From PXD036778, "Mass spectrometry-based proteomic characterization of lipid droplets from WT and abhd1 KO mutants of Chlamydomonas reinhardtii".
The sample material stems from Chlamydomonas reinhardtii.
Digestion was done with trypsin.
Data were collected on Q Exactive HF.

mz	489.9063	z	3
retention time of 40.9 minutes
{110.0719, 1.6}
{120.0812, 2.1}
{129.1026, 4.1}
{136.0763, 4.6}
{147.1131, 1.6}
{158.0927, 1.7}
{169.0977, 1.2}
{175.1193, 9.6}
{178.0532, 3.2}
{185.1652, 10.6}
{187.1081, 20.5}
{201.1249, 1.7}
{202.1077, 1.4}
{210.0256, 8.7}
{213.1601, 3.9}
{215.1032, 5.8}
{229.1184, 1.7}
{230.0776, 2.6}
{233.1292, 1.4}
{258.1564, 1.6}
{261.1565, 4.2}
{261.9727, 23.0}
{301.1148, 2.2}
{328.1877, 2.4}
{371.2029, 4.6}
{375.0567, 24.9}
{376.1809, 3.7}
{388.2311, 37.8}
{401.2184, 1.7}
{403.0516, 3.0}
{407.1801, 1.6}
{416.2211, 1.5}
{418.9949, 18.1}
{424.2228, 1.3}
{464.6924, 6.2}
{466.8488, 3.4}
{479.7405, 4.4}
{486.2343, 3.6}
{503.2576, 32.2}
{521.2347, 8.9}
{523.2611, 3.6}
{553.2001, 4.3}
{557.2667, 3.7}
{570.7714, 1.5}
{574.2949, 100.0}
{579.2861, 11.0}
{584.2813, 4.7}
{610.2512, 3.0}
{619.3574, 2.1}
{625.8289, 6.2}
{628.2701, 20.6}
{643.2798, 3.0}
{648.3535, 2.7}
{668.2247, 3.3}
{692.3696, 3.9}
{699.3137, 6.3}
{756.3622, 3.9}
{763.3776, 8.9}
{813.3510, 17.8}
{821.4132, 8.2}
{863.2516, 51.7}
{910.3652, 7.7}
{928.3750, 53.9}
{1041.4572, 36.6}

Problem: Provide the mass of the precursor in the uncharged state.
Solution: Mass (neutral) 1466.697 Da, computed as (m/z − 1.00728) × 3.

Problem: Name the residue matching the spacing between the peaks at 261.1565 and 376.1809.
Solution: For a gap of 115.0244, the match is aspartate (D), with residue mass 115.0269.

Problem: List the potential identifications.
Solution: DVIVIDNAHDDGGK - high, 99%

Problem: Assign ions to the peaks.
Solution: H immonium (110.0719) | y1-H2O (129.1026) | y1 (147.1131) | a2 (187.1081) | b2 (215.1032) | int DGG (230.0776) | y3 (261.1565) | int DNA (301.1148) | b3 (328.1877) | y4 (376.1809) | y8^2 (407.1801) | y9^2 (464.6924) | y10^2 (521.2347) | y11^2 (570.7714) | y6 (628.2701) | y7 (699.3137) | y8 (813.3510) | y9-H2O (910.3652) | y9 (928.3750) | y10 (1041.4572)

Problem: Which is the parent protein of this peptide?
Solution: Ras-related protein YPTC6 (YPTC6, Q39572), residues 196 to 209.

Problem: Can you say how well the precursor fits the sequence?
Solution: The deviation from the calculated m/z of 489.9073 is -2.1 ppm.